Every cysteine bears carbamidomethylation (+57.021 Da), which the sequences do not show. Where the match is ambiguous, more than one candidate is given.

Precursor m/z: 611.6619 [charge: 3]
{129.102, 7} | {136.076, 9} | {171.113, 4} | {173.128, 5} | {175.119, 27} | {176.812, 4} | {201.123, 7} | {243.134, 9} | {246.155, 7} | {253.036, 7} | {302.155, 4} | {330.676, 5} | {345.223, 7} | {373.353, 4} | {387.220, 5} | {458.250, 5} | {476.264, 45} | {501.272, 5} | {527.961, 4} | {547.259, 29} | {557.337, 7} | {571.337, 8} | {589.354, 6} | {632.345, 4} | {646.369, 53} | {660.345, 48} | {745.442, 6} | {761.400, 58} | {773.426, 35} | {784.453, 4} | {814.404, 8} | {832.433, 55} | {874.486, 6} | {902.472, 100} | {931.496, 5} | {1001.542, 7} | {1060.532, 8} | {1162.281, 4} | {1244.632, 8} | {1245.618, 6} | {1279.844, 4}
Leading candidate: RFNEILEVADGIMVAR 99%
Modified residues: none; Precursor error: +1.3 ppm; Explained intensity: 84%; Species: Nematostella vectensis; Order taken from the database: R1-E4
Peak labels:
175.119 y1
246.155 y2
345.223 y3
476.264 y4
589.354 y5
646.369 y6
761.400 y7
832.433 y8
931.496 y9
1060.532 y10
547.259 b4
660.345 b5
330.676 b5++
773.426 b6
387.220 b6++
902.472 b7
1001.542 b8
501.272 b8++
1244.632 b11
458.250 y4-H2O
171.113 internal VA
243.134 internal EI
302.155 internal GIM

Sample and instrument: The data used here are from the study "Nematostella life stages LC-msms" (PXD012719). The sample was obtained from Nematostella vectensis. For digestion, trypsin was used. The measurements used Q Exactive as the mass spectrometer and HCD for fragmentation.